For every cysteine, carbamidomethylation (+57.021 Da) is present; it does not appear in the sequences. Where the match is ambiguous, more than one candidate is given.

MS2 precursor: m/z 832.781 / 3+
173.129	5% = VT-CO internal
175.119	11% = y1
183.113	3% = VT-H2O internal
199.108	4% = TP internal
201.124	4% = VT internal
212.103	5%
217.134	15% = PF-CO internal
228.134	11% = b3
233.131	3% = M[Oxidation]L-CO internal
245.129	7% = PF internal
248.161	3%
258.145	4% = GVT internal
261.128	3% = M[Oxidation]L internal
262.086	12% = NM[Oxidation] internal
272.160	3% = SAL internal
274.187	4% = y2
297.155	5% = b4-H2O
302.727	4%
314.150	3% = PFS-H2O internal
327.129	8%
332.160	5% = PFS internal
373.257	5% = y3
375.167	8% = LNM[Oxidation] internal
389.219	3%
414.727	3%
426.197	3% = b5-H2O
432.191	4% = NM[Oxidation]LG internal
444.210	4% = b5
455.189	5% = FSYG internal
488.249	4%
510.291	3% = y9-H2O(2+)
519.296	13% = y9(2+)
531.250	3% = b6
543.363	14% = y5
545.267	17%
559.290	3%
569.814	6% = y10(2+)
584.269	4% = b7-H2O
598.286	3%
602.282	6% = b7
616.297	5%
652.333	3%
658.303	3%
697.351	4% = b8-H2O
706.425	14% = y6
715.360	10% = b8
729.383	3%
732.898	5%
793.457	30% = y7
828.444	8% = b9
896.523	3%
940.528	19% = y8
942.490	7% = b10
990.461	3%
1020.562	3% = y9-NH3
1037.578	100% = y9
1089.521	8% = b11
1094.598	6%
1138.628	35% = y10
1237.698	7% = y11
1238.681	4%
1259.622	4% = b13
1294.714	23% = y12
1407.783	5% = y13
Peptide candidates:
- VGASESALLNM[Oxidation]LGVTPFSYGLVVR [99%]
Modified residues: oxidation on M11
Elemental formula: C112H182N28O34S
Explained intensity: 84%
Backbone bonds with an ion: 19 of 23
Source protein: Large ribosomal subunit protein uL10 (rplp-0, Q93572)
Organism: Caenorhabditis elegans
Neutral mass: 2495.321 Da
Stretches of unproven order: V1-A3, S4-E5, G20-L21

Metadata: Species listed for the study: Caenorhabditis elegans and Homo sapiens. Proteolysis was carried out with trypsin. Which instrument and fragmentation? Q Exactive HF and HCD.